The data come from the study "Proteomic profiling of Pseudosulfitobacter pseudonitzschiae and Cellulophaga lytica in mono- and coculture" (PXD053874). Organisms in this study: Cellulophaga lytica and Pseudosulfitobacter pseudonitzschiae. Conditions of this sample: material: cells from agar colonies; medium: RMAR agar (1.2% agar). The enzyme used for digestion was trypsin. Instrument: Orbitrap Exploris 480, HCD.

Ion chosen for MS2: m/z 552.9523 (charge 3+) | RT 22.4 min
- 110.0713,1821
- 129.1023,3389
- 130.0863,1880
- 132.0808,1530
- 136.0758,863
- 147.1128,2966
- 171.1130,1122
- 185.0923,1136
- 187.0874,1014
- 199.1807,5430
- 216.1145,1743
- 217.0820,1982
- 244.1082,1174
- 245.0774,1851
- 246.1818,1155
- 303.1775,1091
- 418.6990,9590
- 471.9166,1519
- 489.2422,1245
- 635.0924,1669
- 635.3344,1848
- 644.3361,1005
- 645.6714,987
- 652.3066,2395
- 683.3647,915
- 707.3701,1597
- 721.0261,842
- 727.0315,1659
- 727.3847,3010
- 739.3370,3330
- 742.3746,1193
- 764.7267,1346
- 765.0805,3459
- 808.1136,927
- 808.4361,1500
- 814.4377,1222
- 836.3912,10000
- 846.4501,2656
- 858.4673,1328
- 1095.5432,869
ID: GWPGNSTVTLTHSATK
Estimated probability: 90%
Modifications: none | Formula: C72H113N21O24 | Theoretical neutral mass: 1655.8267 Da | Error: +5.0 ppm | Explained intensity: 21% | Bonds covered: 4 of 15 | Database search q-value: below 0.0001 | From protein: Bifunctional protein FolD (folD, F0RF32) | Observed mass: 1655.835 Da | Order not fixed by the main ion series: G1-W2, P3-V8, T9-L10, T11-T15
Peak labels: 147.1128 y1; 644.3361 y6; 858.4673 y8; 707.3701 y14 2+; 471.9166 y14 3+; 244.1082 b2; 129.1023 y1-H2O; 130.0863 y1-NH3; 216.1145 a2; 110.0713 H immonium